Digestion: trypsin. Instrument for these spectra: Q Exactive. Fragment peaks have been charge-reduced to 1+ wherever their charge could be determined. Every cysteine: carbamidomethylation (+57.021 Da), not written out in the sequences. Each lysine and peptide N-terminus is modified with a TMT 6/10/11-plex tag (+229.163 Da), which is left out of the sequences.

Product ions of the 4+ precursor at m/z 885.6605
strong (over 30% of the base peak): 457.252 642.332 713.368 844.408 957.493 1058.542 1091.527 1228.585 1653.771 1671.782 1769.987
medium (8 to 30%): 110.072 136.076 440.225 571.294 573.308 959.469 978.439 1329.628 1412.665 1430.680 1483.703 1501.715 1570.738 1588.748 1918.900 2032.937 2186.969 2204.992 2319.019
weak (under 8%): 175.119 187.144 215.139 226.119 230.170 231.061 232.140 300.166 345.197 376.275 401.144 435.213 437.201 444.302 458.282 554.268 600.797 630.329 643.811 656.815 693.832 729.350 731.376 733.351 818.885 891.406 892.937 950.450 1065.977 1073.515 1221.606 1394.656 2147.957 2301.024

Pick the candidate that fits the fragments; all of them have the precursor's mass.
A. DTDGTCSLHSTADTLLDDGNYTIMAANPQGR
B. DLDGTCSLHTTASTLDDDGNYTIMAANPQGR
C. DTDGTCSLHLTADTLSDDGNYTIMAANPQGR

B, that is, DLDGTCSLHTTASTLDDDGNYTIMAANPQGR.

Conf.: confident, 99%
Peaks accounted for: 175.119 y1 +R; 232.140 y2 +G; 457.252 y4 +PQ; 571.294 y5 +N; 642.332 y6 +A; 713.368 y7 +A; 844.408 y8 +M; 957.493 y9 +I; 1058.542 y10 +T; 1221.606 y11 +Y; 345.197 b1 +D; 458.282 b2 +L; 573.308 b3 +D; 630.329 b4 +G; 731.376 b5 +T; 891.406 b6 +C; 978.439 b7 +S; 1091.527 b8 +L; 1228.585 b9 +H; 1329.628 b10 +T; 1430.680 b11 +T; 1501.715 b12 +A; 1588.748 b13 +S; 2032.937 b17; 2147.957 b18 +D; 2204.992 b19 +G; 2319.019 b20 +N; 440.225 y4-17; 554.268 y5-17; 1073.515 b8-18; 1412.665 b11-18; 1483.703 b12-18; 1570.738 b13-18; 1671.782 b14-18; 892.937 b15-18(2+); 950.450 b16-18(2+); 2186.969 b19-18; 2301.024 b20-18; 187.144 int(TL-28); 215.139 int(TL); 226.119 int(PQ); 231.061 int(DD); 110.072 immonium H; 136.076 immonium Y; 230.170 tag ion